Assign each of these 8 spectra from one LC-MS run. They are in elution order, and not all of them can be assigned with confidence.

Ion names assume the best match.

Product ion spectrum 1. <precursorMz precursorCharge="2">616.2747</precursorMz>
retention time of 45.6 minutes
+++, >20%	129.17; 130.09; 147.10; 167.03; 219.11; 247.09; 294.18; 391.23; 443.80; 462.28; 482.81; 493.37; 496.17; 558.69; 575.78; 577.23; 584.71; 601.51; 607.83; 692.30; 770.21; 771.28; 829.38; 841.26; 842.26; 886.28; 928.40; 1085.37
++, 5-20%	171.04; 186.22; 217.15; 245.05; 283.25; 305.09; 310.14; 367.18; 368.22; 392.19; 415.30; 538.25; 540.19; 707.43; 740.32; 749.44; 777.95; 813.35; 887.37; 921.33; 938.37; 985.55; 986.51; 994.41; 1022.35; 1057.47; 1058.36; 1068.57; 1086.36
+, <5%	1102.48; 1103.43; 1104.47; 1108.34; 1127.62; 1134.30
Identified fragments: y(1) +K (147.10) | y(2) +F (294.18) | y(3) +P (391.23) | y(4) +A (462.28) | y(5) +D (577.23) | y(6) +D (692.30) | y(7) +H(+57.02) (886.28) | y(7)^2 (443.80) | y(8) +V (985.55) | y(8)^2 (493.37) | y(9)^2 +M (558.69) | b(2) +DM (247.09) | b(4) +VH(+57.02) (540.19) | b(6) +DD (770.21) | b(7) +A (841.26) | b(8) +P (938.37) | b(9) +F (1085.37) | y(1)-H2O (129.17) | a(2) (219.11) | a(7) (813.35) | a(9) (1057.47) | y(3) 13C (392.19) | b(6) 13C (771.28) | y(7) 13C (887.37) | y(8) 13C (986.51) | b(9) 13C (1086.36)
Best hit: DMVH(+57.02)DDAPFK 0.75
Observed mass: 1230.535 Da

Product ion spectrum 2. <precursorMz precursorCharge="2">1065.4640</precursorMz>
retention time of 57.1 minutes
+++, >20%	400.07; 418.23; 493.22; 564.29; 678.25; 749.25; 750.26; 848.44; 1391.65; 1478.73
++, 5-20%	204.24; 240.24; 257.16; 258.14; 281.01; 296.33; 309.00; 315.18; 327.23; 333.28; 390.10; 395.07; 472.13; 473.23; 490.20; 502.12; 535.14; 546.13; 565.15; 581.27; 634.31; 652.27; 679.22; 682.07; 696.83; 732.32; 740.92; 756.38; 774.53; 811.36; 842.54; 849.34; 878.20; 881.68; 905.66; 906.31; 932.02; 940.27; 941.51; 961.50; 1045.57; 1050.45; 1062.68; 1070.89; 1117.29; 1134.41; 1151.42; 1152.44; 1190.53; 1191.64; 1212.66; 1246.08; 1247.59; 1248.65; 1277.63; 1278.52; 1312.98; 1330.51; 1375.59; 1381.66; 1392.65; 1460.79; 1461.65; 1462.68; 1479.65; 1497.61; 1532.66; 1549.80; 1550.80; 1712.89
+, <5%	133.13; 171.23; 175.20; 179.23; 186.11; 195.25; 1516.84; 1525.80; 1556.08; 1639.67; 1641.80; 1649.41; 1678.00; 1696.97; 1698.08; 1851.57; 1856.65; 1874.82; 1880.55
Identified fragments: y(2) +GK (204.24) | y(3) +E (333.28) | y(4) +C(+57.02) (493.22) | y(5) +A (564.29) | y(6) +N (678.25) | y(7) +A (749.25) | y(8) +V (848.44) | y(9) +L (961.50) | y(10) +T (1062.68) | y(11) +Q (1190.53) | y(12) +S (1277.63) | y(13) +N (1391.65) | y(13)^2 (696.83) | y(14) +S (1478.73) | y(15) +A (1549.80) | y(16) +Y (1712.89) | b(2) +(+42.01)-TN (258.14) | b(3) +C(+57.02) (418.23) | b(4) +Y (581.27) | b(5) +A (652.27) | b(8) +SNS (940.27) | b(12) (1381.66) | y(2)-H2O (186.11) | y(3)-H2O (315.18) | y(7)-NH3 (732.32) | y(10)-NH3 (1045.57) | y(14)-H2O (1460.79) | b(2)-H2O (240.24) | b(3)-H2O (400.07) | b(5)-H2O (634.31) | b(9)-H2O (1050.45) | b(10)-H2O (1151.42) | a(3) (390.10) | y(5) 13C (565.15) | y(6) 13C (679.22) | y(7) 13C (750.26) | y(8) 13C (849.34) | y(12) 13C (1278.52) | y(13) 13C (1392.65) | y(14) 13C (1479.65) | y(15) 13C (1550.80)
Best hit: (+42.01)-TNC(+57.02)YASNSQTLVANAC(+57.02)EGK 0.85
Precursor error: -0.9 ppm
Explained intensity: 61%
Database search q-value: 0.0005
Observed mass: 2128.913 Da
Stretches of unproven order: T1-N2, G18-K19

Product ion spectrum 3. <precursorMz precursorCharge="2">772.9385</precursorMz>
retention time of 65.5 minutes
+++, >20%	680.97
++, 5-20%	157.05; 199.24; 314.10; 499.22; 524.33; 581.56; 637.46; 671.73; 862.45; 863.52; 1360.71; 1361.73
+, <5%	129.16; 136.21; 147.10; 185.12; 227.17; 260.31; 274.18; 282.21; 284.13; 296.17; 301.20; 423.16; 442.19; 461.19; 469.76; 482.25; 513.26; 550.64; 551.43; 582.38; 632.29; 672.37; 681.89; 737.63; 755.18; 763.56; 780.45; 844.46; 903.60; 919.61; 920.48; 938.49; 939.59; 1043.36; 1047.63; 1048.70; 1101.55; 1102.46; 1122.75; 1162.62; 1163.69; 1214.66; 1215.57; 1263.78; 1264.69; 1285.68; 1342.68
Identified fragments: y(1) +K (147.10) | y(2) +L (260.31) | y(8) (862.45) | y(9) +K(+57.02) (1047.63) | y(9)^2 (524.33) | y(10) +D (1162.62) | y(11) +T (1263.78) | y(11)^2 (632.29) | y(12) +P (1360.71) | y(12)^2 (680.97) | y(13)^2 +L (737.63) | b(2) +AL (185.12) | b(3) +P (282.21) | b(7) (780.45) | b(12) (1285.68) | y(1)-H2O (129.16) | a(2) (157.05) | immonium Y (136.21) | y(8) 13C (863.52) | y(9) 13C (1048.70) | y(10) 13C (1163.69) | y(11) 13C (1264.69) | y(12) 13C (1361.73)
Best hit: ALPTDK(+57.02)PLASAYLK 0.75
Observed mass: 1543.862 Da

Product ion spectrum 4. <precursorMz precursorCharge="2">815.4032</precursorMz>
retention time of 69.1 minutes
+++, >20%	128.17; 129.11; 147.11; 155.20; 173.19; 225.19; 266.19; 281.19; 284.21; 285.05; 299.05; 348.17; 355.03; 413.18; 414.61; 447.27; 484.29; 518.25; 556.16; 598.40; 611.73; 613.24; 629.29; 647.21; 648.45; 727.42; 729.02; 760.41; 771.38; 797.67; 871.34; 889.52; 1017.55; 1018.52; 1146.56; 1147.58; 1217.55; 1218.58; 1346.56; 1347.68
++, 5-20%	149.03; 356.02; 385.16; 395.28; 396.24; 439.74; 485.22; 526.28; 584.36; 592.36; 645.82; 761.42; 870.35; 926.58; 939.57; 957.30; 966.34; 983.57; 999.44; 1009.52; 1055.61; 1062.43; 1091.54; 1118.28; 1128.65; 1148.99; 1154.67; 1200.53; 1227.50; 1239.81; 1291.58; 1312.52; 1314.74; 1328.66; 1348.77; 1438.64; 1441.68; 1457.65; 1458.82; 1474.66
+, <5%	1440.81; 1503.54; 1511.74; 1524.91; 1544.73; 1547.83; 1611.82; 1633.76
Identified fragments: y(1) +K (147.11) | y(3) +NS (348.17) | y(4) +V (447.27) | y(5) +A (518.25) | y(6) +E (647.21) | y(7) +I (760.41) | y(9) +EQ (1017.55) | y(10) +E (1146.56) | y(11) +A (1217.55) | y(12) +E (1346.56) | y(13) +Q (1474.66) | b(2) +(+42.01)-LQ (284.21) | b(3) +E (413.18) | b(4) +A (484.29) | b(5) +E (613.24) | b(7) +EQ (870.35) | b(8) +I (983.57) | y(6)-H2O (629.29) | y(9)-H2O (999.44) | y(11)-NH3 (1200.53) | y(12)-H2O (1328.66) | y(13)-NH3 (1457.65) | y(13)-H2O^2 (729.02) | b(2)-H2O (266.19) | b(3)-H2O (395.28) | b(3)-NH3 (396.24) | b(8)-NH3 (966.34) | a(1) (128.17) | a(3) (385.16) | b(4) 13C (485.22) | y(9) 13C (1018.52) | y(10) 13C (1147.58) | y(11) 13C (1218.58) | y(12) 13C (1347.68) | y(13)-NH3 13C (1458.82)
Best hit: (+42.01)-LQEAEEQIEAVNSK 0.80
Observed mass: 1628.792 Da

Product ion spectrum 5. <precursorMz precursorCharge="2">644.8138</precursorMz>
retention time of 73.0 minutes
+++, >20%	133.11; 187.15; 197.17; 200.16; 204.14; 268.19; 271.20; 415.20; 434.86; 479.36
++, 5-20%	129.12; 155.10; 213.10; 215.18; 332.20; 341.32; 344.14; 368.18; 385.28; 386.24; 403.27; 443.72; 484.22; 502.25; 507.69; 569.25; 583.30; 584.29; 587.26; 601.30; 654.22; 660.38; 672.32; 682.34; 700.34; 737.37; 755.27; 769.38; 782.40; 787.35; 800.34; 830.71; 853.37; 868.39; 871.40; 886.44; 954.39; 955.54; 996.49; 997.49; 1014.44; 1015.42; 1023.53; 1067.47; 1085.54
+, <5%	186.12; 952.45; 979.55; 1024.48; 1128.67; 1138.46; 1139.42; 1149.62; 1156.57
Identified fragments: y(1) +N (133.11) | y(2) +A (204.14) | y(4) +GA (332.20) | y(5) +A (403.27) | y(6) +V (502.25) | y(8) +AS (660.38) | b(2) +IT (215.18) | b(7) (700.34) | b(8) +S (787.35) | b(9) +V (886.44) | b(11) +AG (1014.44) | b(12) +A (1085.54) | b(13) +A (1156.57) | y(2)-H2O (186.12) | y(5)-H2O (385.28) | y(5)-NH3 (386.24) | y(6)-H2O (484.22) | b(2)-H2O (197.17) | b(3)-H2O (268.19) | b(7)-H2O (682.34) | b(8)-H2O (769.38) | b(9)-H2O (868.39) | b(11)-H2O (996.49) | b(12)-H2O (1067.47) | b(13)-H2O (1138.46) | a(2) (187.15) | a(6) (601.30) | a(7) (672.32) | b(11)-H2O 13C (997.49) | b(11) 13C (1015.42) | b(13)-H2O 13C (1139.42)
Best hit: ITAPDMASVAGAAN 0.99
Precursor error: +0.1 ppm
Explained intensity: 58%
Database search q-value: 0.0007
Observed mass: 1287.613 Da
Termini: one end was not made by the enzyme
Stretches of unproven order: I1-T2, A3-M6

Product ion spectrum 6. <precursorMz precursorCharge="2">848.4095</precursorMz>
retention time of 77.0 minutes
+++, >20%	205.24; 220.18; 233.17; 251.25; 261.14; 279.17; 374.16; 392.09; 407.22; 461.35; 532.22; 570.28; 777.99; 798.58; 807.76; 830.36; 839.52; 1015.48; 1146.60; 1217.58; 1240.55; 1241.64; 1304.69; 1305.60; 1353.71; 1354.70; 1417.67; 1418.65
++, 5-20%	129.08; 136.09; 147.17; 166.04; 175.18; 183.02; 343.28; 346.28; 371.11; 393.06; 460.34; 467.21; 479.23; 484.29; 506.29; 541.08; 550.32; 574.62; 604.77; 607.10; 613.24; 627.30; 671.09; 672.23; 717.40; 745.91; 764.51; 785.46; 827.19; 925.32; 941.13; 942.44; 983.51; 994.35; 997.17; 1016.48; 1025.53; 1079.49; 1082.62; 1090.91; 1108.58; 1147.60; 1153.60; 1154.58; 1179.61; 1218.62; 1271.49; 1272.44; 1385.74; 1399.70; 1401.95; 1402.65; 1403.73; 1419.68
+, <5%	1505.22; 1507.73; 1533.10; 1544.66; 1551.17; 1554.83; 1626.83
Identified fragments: y(1) +K (147.17) | y(3) +LM(+15.99) (407.22) | y(4) +Y (570.28) | y(6) +NT (785.46) | y(8) +TE (1015.48) | y(9) +M (1146.60) | y(10) +A (1217.58) | y(11) +S (1304.69) | y(12) +L (1417.67) | y(13) +H (1554.83) | y(13)^2 (777.99) | b(2) +(+42.01)-VH (279.17) | b(3) +L (392.09) | b(4) +S (479.23) | b(5) +A (550.32) | b(9) (1025.53) | b(12) +TYL (1402.65) | y(1)-H2O (129.08) | y(12)-H2O (1399.70) | b(2)-H2O (261.14) | b(3)-H2O (374.16) | b(4)-H2O (461.35) | b(5)-H2O (532.22) | b(10)-H2O (1108.58) | b(11)-H2O (1271.49) | b(12)-NH3 (1385.74) | a(2) (251.25) | precursor-H2O^2 (839.52) | immonium Y (136.09) | b(3) 13C (393.06) | y(8) 13C (1016.48) | y(9) 13C (1147.60) | y(10) 13C (1218.62) | b(11)-H2O 13C (1272.44) | y(11) 13C (1305.60) | b(12) 13C (1403.73) | y(12) 13C (1418.65)
Best hit: (+42.01)-VHLSAMTENTYLM(+15.99)K 0.70
Observed mass: 1694.804 Da

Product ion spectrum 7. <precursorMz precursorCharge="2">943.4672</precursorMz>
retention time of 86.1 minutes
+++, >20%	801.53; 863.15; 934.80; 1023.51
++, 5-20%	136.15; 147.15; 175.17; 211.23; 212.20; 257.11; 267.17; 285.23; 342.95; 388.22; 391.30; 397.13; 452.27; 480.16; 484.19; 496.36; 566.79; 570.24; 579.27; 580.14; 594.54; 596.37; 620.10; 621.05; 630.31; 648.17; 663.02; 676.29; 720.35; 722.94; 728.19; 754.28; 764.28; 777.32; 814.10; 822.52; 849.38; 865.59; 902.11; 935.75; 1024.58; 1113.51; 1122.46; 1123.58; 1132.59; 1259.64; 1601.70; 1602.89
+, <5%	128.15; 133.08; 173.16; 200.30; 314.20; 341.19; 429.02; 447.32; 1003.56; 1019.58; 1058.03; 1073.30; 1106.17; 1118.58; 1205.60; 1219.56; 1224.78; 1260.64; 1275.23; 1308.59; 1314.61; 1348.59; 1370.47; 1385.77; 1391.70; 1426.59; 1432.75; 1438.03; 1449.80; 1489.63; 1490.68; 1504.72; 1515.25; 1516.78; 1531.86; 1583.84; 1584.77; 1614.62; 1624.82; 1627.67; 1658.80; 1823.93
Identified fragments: y(1) +K (147.15) | y(3) +HI (397.13) | y(4) +S (484.19) | y(7) +FAY (865.59) | y(9) +AS (1023.51) | y(10) +V (1122.46) | y(11) +H (1259.64) | y(13) +NM (1504.72) | y(14) +P (1601.70) | y(14)^2 (801.53) | b(2) +(+42.01)-IE (285.23) | b(4) +PN (496.36) | b(6) +MH (764.28) | b(7) +V (863.15) | b(13) (1489.63) | b(14)^2 +H (814.10) | y(14)-H2O (1583.84) | y(14)-NH3 (1584.77) | b(2)-H2O (267.17) | b(9)-H2O (1003.56) | a(1) (128.15) | a(2) (257.11) | precursor-H2O^2 (934.80) | immonium Y (136.15) | y(9) 13C (1024.58) | y(10) 13C (1123.58) | y(11) 13C (1260.64) | b(13) 13C (1490.68) | y(14) 13C (1602.89)
Best hit: (+42.01)-IEPNMHVASFAYSHIK 0.85
Precursor error: +0.3 ppm
Explained intensity: 55%
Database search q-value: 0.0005
Observed mass: 1884.920 Da
Stretches of unproven order: I1-E2, A8-S9, F10-Y12

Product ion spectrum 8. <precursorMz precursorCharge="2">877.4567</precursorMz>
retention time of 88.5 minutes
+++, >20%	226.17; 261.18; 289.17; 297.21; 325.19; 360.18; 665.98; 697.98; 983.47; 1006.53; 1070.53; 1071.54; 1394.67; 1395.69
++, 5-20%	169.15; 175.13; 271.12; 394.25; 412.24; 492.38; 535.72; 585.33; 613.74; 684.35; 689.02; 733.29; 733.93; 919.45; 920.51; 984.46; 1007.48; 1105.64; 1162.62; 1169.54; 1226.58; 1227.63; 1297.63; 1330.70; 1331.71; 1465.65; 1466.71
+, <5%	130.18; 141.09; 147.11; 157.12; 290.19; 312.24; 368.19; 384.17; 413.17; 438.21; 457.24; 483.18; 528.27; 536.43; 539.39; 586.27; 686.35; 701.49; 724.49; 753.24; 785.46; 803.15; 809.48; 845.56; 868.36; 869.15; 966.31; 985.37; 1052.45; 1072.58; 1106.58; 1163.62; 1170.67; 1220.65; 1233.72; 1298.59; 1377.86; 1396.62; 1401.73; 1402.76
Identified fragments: y(1) +R (175.13) | y(2) +H (312.24) | y(4) +NL (539.39) | y(5) +M(+15.99) (686.35) | y(6) +V (785.46) | y(8) +PT (983.47) | y(8)^2 (492.38) | y(9) +S (1070.53) | y(9)^2 (535.72) | y(10) +V (1169.54) | y(11) +G (1226.58) | y(11)^2 (613.74) | y(12) +A (1297.63) | y(13) +P (1394.67) | y(13)^2 (697.98) | y(14) +A (1465.65) | y(14)^2 (733.29) | b(2) +(+42.01)-VF (289.17) | b(3) +A (360.18) | b(4) +P (457.24) | b(5) +A (528.27) | b(6) +G (585.33) | b(7) +V (684.35) | y(1)-H2O (157.12) | y(9)-H2O (1052.45) | y(13)-H2O^2 (689.02) | b(2)-H2O (271.12) | a(2) (261.18) | b(6) 13C (586.27) | y(8) 13C (984.46) | y(9) 13C (1071.54) | y(10) 13C (1170.67) | y(11) 13C (1227.63) | y(12) 13C (1298.59) | y(13) 13C (1395.69) | y(14) 13C (1466.71)
Best hit: (+42.01)-VFAPAGVSPTVM(+15.99)NLHR 0.85
Precursor error: +0.4 ppm
Explained intensity: 65%
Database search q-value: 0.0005
Observed mass: 1752.899 Da
Stretches of unproven order: V1-F2, P9-T10, N13-L14

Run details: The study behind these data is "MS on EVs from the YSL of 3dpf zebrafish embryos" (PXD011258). Organism: Danio rerio. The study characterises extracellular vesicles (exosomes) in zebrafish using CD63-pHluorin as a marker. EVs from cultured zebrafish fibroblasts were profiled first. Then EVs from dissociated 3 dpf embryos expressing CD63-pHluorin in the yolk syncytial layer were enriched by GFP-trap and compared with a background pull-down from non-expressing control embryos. Conditions of this sample: material: extracellular vesicles. The digestion used trypsin. Measured on LTQ Orbitrap (HCD). The fragment scans are low resolution (about ±0.5 m/z).